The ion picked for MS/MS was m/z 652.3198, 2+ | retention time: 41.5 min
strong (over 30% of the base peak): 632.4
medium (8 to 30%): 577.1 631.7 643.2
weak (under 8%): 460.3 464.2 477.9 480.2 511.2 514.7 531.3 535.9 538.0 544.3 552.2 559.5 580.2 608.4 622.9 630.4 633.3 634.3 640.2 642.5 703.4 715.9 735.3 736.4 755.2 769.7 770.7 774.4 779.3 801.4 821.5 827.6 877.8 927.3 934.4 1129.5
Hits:
1) AEEAEAATAWVR (99%)
Modifications: none; Molecular formula: C56H86N16O20; Bonds covered: 6 of 11; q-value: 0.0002; Precursor neutral mass: 1302.625 Da
Assignments: y3 (460.3) | y4 (531.3) | y5 (632.4) | y5 iso1 (633.3) | parent-H2O^2+ (643.2) | y6 (703.4) | b8-H2O (755.2) | y7 (774.4) | b11 (1129.5)

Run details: Sample origin: Acidithiobacillus caldus. Sample details: strain: DSM 8584; genome: GCF_000175575.2; setting: axenic continuous culture, 38 °C; medium: Mackintosh basal salt medium with 5 mM potassium tetrathionate, pH 2.0. Digest: trypsin. Recorded with CID fragmentation (instrument: LTQ Orbitrap Elite). Fragment m/z values are accurate only to about 0.5.